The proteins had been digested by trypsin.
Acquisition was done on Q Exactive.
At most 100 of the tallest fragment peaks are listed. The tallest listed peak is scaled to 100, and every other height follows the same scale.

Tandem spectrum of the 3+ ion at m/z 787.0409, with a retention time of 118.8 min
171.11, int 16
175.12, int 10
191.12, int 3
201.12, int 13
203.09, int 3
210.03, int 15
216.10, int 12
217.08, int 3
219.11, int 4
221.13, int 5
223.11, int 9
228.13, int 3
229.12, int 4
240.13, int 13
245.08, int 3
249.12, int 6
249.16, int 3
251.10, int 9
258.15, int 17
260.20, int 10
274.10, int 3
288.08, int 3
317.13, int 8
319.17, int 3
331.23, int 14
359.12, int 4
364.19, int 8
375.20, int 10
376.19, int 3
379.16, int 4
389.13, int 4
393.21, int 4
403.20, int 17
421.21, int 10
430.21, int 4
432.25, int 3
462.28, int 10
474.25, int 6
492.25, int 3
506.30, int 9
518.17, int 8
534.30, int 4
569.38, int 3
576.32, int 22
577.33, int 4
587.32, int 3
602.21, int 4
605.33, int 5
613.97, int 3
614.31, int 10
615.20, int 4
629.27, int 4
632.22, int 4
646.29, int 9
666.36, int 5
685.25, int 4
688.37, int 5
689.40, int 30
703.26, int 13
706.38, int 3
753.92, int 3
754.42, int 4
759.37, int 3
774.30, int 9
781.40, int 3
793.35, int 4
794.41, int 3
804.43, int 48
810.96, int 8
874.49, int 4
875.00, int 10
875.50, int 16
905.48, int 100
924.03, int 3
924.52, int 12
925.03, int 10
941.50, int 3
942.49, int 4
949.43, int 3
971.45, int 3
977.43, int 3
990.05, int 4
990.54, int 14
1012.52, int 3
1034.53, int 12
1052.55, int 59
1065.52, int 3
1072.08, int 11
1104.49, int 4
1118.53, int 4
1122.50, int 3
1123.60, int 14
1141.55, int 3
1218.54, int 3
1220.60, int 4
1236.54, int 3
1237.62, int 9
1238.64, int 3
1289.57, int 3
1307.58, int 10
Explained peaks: 260.20 = y2, 331.23 = y3, 462.28 = y4, 576.32 = y5, 689.40 = y6, 804.43 = y7, 905.48 = y8, 1052.55 = y9, 1123.60 = y10, 1237.62 = y11, 171.11 = b2, 258.15 = b3, 421.21 = b4, 534.30 = b5, 605.33 = b6, 706.38 = b7, 1122.50 = b11, 1236.54 = b12, 1307.58 = b13, 1034.53 = y9-H2O, 1220.60 = y11-NH3, 240.13 = b3-H2O, 403.20 = b4-H2O, 587.32 = b6-H2O, 688.37 = b7-H2O, 1104.49 = b11-H2O, 1218.54 = b12-H2O, 1289.57 = b13-H2O, 393.21 = a4, 506.30 = a5, 191.12 = int AF-CO, 201.12 = int LS, 203.09 = int MA, 217.08 = int TD, 219.11 = int AF, 221.13 = int FT-CO, 223.11 = int SY-CO, 228.13 = int IN, 229.12 = int DI, 245.08 = int DE, 249.12 = int FT, 251.10 = int SY, 274.10 = int TGD, 288.08 = int GDD, 317.13 = int NMA, 359.12 = int DEN, 364.19 = int LSY, 389.13 = int TGDD, 430.21 = int INMA
Best candidate: GLSYLATGDDENAFTDINMAIK
Probability: 0.99
Modifications: none; Theoretical neutral mass: 2358.1049 Da; Error: -1.7 ppm; Explained intensity: 65%; Bond coverage: 16 of 21; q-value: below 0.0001; Observed mass: 2358.101 Da